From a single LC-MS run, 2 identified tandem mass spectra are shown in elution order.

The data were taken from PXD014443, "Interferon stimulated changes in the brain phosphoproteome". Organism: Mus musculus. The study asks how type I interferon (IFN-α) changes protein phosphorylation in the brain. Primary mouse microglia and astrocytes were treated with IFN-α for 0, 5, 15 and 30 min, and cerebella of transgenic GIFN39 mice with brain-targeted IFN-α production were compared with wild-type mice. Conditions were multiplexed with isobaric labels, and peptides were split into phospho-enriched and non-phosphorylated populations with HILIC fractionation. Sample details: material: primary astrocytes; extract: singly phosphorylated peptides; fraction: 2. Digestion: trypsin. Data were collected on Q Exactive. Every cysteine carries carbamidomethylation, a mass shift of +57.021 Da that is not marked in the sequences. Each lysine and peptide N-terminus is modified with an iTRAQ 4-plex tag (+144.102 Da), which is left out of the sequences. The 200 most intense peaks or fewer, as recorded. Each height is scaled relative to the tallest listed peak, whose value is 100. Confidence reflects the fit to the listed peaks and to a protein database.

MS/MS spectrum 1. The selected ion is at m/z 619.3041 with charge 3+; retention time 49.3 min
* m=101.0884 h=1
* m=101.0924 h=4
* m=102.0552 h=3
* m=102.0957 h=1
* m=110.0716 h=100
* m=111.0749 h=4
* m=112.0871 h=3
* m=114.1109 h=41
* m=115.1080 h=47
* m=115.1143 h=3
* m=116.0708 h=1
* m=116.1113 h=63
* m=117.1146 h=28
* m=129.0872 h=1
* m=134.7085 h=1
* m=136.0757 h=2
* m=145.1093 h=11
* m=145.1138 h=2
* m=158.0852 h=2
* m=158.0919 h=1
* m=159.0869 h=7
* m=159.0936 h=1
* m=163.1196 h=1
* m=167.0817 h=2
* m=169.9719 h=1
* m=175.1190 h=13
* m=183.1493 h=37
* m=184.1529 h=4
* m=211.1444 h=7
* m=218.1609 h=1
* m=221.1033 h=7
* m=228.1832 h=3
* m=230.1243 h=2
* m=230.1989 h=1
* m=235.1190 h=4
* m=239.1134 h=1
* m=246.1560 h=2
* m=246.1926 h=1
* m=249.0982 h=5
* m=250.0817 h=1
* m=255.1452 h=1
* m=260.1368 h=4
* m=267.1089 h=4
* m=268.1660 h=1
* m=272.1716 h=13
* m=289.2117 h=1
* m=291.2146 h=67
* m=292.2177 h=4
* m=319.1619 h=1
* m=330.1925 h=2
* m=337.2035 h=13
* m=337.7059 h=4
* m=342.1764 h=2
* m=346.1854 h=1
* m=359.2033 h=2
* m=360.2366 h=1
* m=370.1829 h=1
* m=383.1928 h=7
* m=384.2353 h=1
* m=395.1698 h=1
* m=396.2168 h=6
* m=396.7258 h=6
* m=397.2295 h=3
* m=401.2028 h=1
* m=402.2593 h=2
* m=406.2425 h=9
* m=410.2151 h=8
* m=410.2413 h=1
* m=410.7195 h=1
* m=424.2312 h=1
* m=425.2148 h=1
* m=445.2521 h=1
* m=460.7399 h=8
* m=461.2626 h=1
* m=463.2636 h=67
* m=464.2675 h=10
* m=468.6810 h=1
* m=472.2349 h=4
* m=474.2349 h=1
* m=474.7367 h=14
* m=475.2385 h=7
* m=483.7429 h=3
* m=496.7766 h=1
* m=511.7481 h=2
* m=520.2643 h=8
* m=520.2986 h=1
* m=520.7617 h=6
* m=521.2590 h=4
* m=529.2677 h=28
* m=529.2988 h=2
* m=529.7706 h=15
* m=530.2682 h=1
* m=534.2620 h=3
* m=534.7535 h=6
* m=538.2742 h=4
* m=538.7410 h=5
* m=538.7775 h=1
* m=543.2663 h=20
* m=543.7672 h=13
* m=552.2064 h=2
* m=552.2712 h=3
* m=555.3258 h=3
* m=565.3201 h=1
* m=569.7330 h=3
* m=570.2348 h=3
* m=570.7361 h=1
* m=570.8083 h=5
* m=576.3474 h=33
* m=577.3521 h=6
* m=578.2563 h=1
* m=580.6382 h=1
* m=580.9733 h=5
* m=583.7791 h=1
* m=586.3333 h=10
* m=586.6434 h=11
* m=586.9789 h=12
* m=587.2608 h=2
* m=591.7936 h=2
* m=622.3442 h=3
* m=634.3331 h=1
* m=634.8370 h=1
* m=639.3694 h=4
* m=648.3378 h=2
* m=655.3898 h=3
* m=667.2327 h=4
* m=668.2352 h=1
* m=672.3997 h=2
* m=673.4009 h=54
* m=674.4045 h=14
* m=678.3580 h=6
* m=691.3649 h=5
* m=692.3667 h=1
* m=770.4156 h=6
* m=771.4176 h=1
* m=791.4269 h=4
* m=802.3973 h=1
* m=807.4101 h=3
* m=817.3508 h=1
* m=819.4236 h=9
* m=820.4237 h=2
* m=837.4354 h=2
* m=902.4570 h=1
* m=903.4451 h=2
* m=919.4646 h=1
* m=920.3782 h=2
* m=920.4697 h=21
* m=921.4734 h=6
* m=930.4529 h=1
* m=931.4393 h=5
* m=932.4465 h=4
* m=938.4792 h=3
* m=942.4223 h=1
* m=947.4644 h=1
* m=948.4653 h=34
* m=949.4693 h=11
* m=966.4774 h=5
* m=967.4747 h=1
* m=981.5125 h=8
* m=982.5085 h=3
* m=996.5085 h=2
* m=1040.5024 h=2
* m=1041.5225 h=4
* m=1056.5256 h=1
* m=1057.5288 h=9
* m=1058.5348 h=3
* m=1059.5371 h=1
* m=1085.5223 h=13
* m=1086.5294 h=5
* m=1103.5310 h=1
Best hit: TRYGS[+79.9663]QEHPIGDK
Reliability: 0.99
Not ruled out: -
Modifications: phosphorylation on S5 | Elemental formula: C71[13C]6H123N22[15N]2O27P | Theoretical neutral mass: 1854.8869 Da | Source protein: Ras GTPase-activating protein 3 (Rasa3, Q60790) | Order not fixed by the main ion series: S5-H8
Ions assigned: 102.0552 immonium E; 110.0716 immonium H; 111.0749 immonium H isotope; 112.0871 immonium R-NH3; 114.1109 tag reporter; 115.1080 tag reporter; 115.1143 tag reporter; 116.1113 tag reporter; 117.1146 tag reporter; 136.0757 immonium Y; 145.1093 tag ion; 183.1493 internal-PI-CO; 184.1529 internal-PI-CO isotope; 211.1444 internal-PI; 218.1609 a1; 235.1190 internal-HP; 239.1134 internal-EH-CO; 246.1560 b1; 249.0982 internal-EH-H2O; 267.1089 internal-EH; 268.1660 internal-PIG; 291.2146 y1; 292.2177 y1 isotope; 337.2035 y5 2+; 337.7059 y5 2+ isotope; 346.1854 b5-H3PO4 2+; 383.1928 internal-PIGD; 395.1698 internal-QEH; 396.7258 y6-H2O 2+; 397.2295 y6-H2O 2+ isotope; 402.2593 b2; 406.2425 y2; 410.2151 b6-H3PO4 2+; 410.7195 b6-H3PO4 2+ isotope; 445.2521 y3-H2O; 463.2636 y3; 464.2675 y3 isotope; 474.7367 b7-H3PO4 2+; 475.2385 b7-H3PO4 2+ isotope; 543.2663 b8-H3PO4 2+; 543.7672 b8-H3PO4 2+ isotope; 565.3201 b3; 576.3474 y4; 577.3521 y4 isotope; 586.6434 parent-H3PO4 3+; 586.9789 parent-H3PO4 3+ isotope; 591.7936 b9-H3PO4 2+; 622.3442 b4; 648.3378 b10-H3PO4 2+; 655.3898 y5-H2O; 673.4009 y5; 674.4045 y5 isotope; 691.3649 b5-H3PO4; 692.3667 b5-H3PO4 isotope; 819.4236 b6-H3PO4; 820.4237 b6-H3PO4 isotope; 948.4653 b7-H3PO4; 949.4693 b7-H3PO4 isotope; 1085.5223 b8-H3PO4; 1086.5294 b8-H3PO4 isotope

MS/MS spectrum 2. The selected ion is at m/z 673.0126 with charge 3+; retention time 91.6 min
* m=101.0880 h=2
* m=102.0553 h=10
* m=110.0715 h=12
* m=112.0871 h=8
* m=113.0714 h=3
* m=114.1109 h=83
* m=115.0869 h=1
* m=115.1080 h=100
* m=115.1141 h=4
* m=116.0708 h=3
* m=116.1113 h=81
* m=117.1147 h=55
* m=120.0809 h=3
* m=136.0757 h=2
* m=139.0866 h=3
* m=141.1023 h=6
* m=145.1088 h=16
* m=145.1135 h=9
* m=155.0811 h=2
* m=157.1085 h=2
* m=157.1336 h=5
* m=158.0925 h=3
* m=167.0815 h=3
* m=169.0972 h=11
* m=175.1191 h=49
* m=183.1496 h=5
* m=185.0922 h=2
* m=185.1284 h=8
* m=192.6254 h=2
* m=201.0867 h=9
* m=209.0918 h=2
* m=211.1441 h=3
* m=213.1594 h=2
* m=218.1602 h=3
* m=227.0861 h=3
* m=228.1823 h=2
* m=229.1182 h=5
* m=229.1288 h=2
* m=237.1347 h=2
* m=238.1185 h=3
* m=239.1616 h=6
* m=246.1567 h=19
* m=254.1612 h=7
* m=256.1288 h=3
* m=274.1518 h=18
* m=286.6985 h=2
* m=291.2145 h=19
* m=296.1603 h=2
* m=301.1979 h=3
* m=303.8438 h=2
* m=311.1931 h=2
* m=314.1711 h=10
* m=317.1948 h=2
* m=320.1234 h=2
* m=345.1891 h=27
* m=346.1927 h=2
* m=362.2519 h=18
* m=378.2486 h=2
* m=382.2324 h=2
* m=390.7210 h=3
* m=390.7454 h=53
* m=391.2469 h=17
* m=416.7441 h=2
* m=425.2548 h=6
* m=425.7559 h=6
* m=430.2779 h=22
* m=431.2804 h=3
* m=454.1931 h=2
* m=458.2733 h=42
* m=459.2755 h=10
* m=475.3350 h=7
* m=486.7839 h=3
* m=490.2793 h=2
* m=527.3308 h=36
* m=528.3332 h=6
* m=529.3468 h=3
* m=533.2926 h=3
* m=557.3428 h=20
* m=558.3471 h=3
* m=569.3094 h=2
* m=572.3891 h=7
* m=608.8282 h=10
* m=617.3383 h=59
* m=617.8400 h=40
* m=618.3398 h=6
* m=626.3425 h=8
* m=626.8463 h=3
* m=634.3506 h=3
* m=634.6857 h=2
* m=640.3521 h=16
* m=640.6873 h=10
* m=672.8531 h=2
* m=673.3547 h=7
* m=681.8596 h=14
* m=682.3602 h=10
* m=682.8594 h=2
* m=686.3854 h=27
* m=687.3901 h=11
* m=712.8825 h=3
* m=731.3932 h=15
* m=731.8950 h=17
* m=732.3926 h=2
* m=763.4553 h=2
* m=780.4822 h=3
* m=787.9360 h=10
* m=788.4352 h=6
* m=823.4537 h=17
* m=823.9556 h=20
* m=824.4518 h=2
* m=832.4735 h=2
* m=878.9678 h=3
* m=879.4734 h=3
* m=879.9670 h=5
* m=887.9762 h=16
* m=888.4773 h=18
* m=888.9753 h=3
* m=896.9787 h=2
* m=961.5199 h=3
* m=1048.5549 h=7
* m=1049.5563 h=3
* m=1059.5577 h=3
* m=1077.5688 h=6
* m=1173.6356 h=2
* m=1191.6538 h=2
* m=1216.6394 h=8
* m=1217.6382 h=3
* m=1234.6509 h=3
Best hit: EALVEPASES[+79.9663]PRPALAR
Reliability: 0.98
Not ruled out: -
Modifications: phosphorylation on S10 | Elemental formula: C81[13C]3H142N24[15N]O30P | Theoretical neutral mass: 2016.0163 Da | Source protein: Na(+)/H(+) exchange regulatory cofactor NHE-RF1 (Nherf1, P70441) | Order not fixed by the main ion series: P6-S10, P11-R12, A14-L15
Ions assigned: 102.0553 immonium E; 112.0871 immonium R-NH3; 114.1109 tag reporter; 115.1080 tag reporter; 115.1141 tag reporter; 116.1113 tag reporter; 117.1147 tag reporter; 141.1023 internal-PA-CO; 145.1088 tag ion; 157.1085 y1-H2O; 157.1336 internal-AL-CO; 158.0925 y1-NH3; 169.0972 internal-PA; 175.1191 y1; 185.1284 internal-AL; 213.1594 internal-LV; 229.1182 internal-VE; 229.1288 y2-NH3; 238.1185 internal-PAS-H2O; 246.1567 y2; 254.1612 internal-PR; 256.1288 internal-PAS; 274.1518 b1; 317.1948 a2; 345.1891 b2; 346.1927 b2 isotope; 382.2324 y7-NH3 2+; 390.7454 y7 2+; 391.2469 y7 2+ isotope; 425.2548 y8-H3PO4 2+; 425.7559 y8-H3PO4 2+ isotope; 430.2779 y4; 431.2804 y4 isotope; 458.2733 b3; 459.2755 b3 isotope; 527.3308 y5; 528.3332 y5 isotope; 529.3468 a4; 533.2926 y10-H3PO4 2+; 557.3428 b4; 558.3471 b4 isotope; 617.3383 y12-H3PO4 2+; 617.8400 y12-H3PO4 2+ isotope; 618.3398 y12-H3PO4 2+ 2nd isotope; 640.3521 parent-H3PO4 3+; 640.6873 parent-H3PO4 3+ isotope; 681.8596 y13-H3PO4 2+; 682.3602 y13-H3PO4 2+ isotope; 682.8594 y13-H3PO4 2+ 2nd isotope; 686.3854 b5; 687.3901 b5 isotope; 731.3932 y14-H3PO4 2+; 731.8950 y14-H3PO4 2+ isotope; 732.3926 y14-H3PO4 2+ 2nd isotope; 763.4553 y7-NH3; 780.4822 y7; 787.9360 y15-H3PO4 2+; 788.4352 y15-H3PO4 2+ isotope; 823.4537 y16-H3PO4 2+; 823.9556 y16-H3PO4 2+ isotope; 824.4518 y16-H3PO4 2+ 2nd isotope